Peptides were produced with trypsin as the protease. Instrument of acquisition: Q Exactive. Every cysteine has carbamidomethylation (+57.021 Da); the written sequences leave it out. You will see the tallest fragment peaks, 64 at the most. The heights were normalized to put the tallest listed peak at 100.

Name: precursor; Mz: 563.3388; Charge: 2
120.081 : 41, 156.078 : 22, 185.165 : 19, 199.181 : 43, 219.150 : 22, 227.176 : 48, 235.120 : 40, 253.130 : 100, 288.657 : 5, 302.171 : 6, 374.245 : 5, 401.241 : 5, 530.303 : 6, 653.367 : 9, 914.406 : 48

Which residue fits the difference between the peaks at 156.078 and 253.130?
Gap of 97.052 observed, consistent with residue mass 97.053 for proline (P).

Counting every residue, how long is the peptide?
Residues: 10.

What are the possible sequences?
LLFVTSLVPH (confidence 0.99)

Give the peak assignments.
120.081 → imm F
156.078 → y1
199.181 → a2
227.176 → b2
235.120 → y2-H2O
253.130 → y2
302.171 → int. TSL
374.245 → b3
401.241 → int. VTSL
653.367 → y6

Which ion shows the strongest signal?
mz=253.130; ion=y2; description=the last 2 residues (PH), charge 1+

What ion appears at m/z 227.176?
Peak at m/z 227.176, assigned b2: the first 2 residues (LL), charge 1+.

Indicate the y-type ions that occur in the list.
y1, y2 and y6.